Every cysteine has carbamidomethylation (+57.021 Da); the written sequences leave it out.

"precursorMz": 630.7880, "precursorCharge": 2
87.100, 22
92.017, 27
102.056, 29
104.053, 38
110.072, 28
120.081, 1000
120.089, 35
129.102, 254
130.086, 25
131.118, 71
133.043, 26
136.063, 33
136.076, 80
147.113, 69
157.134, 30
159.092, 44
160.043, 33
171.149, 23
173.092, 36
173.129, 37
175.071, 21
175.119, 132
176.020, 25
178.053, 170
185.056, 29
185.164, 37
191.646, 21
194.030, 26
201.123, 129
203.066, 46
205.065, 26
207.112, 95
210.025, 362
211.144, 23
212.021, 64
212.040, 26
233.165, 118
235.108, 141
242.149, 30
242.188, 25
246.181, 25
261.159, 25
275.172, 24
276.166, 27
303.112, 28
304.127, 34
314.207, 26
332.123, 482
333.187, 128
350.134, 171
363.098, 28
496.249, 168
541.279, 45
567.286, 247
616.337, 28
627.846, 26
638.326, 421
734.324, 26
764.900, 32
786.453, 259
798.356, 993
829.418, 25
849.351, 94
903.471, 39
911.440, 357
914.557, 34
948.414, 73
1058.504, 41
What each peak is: 120.081 -> imm F | 133.043 -> imm C(cam) | 136.076 -> imm Y | 175.071 -> a2 | 175.119 -> y1 | 185.056 -> b2-H2O | 203.066 -> b2 | 207.112 -> internal-SF-CO | 233.165 -> internal-FL-CO | 235.108 -> internal-SF | 261.159 -> internal-FL | 276.166 -> y2 | 303.112 -> internal-CAA | 332.123 -> b3-H2O | 333.187 -> y3 | 350.134 -> b3 | 496.249 -> y4 | 567.286 -> y5 | 638.326 -> y6 | 798.356 -> y7 | 911.440 -> y8 | 1058.504 -> y9
Hits: {"DSFLCAAYGTR": "high, 99%"}
Modified residues: only the fixed ones | Elemental formula: C54H81N15O18S | Calculated monoisotopic mass: 1259.5605 Da | Cleavages seen: 9 of 10 | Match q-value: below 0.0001 | From protein: TIGR00266 family protein (PA3696, Q9HXU4) | Position in protein: 115-125 | Protein's organism: Pseudomonas aeruginosa | Order not shown by the fragments: D1-S2

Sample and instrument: Species of origin: Pseudomonas aeruginosa PAO1. Sample conditions: strain: PAO1; material: cell lysate; medium: iron-starvation medium. Proteins were digested with trypsin. Data were collected on Q Exactive.